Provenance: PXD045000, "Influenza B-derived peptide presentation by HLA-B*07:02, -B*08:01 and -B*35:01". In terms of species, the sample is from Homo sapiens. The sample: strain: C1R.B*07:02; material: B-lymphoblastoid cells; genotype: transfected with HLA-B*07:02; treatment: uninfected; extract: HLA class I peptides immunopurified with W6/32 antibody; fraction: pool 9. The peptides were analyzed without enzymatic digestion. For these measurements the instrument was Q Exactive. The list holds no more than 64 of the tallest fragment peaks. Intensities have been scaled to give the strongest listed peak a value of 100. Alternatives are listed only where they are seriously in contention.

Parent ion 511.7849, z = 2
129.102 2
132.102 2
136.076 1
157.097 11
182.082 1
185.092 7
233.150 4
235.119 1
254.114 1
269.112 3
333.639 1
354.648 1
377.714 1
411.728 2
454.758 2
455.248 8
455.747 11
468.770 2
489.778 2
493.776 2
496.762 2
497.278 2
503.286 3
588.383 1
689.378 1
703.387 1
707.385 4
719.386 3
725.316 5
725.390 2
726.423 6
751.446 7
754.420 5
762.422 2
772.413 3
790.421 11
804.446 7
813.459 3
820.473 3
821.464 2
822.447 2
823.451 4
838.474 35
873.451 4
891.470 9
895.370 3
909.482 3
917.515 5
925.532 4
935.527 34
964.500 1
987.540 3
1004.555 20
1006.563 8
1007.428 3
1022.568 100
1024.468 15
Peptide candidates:
  SPSYRKATL, 99%
Mods: none
Calculated monoisotopic mass: 1021.5556 Da
Precursor error: -0.4 ppm
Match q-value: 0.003
Protein: Cyclin-dependent kinase 5 activator 1 (CDK5R1, Q15078)
Residues: 8-16
Taxon: Homo sapiens
Neutral mass: 1021.555 Da
Ion assignments:
- y_1, 132.102
- Imm-Y, 136.076
- a_2, 157.097
- b_2, 185.092
- y_2, 233.150
- b_3-H2O, 254.114
- y_5, 588.383
- internal PSYRKA, 703.387
- b_6, 719.386
- y_6, 751.446
- a_7, 762.422
- b_7-H2O, 772.413
- b_7, 790.421
- y_7-H2O, 820.473
- y_7, 838.474
- b_8-H2O, 873.451
- b_8, 891.470
- y_8-H2O, 917.515
- y_8, 935.527
- precursor, 1022.568